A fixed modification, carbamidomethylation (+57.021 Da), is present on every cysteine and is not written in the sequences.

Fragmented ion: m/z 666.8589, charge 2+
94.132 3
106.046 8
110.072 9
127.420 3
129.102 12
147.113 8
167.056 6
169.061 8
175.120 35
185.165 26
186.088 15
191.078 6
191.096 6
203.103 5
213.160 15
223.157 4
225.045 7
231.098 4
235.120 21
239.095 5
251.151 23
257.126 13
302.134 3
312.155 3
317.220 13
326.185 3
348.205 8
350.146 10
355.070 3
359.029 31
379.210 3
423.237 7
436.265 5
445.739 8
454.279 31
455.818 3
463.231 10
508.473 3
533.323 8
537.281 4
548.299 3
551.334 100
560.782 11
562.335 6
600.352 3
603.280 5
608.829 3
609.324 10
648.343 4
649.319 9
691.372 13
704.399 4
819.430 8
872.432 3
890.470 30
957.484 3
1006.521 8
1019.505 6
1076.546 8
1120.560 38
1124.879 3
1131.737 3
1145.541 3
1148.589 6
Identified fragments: 175.120 [y1], 562.335 [y5], 691.372 [y6], 819.430 [y7], 890.470 [y8], 445.739 [y8^2], 1019.505 [y9], 1120.560 [y10], 560.782 [y10^2], 213.160 [b2], 185.165 [a2], 302.134 [internal TEA]
What it could be:
#1 LVTEAQESATKR (prob. 99%)
Elemental formula: C55H97N17O21 | Monoisotopic mass: 1331.7045 Da | Mass error: -0.9 ppm | Share of listed intensity explained: 29% | Bond coverage: 7 of 11 | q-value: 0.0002 | Protein: Large Ala/Glu-rich protein (SRIMR7_12445, A0ABY3YYP5) | Location: 278-289 | Order taken from the database: L1-V2, S8-K11

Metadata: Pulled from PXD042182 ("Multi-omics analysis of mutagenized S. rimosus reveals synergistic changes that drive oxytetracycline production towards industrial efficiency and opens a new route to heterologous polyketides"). The sample is from Streptomyces rimosus subsp. rimosus. Experimental condition: material: cells. Digest: trypsin. Which instrument? Q Exactive HF. These are deconvoluted peaks, so an ion of higher charge, the precursor included, can appear at its 1+ m/z.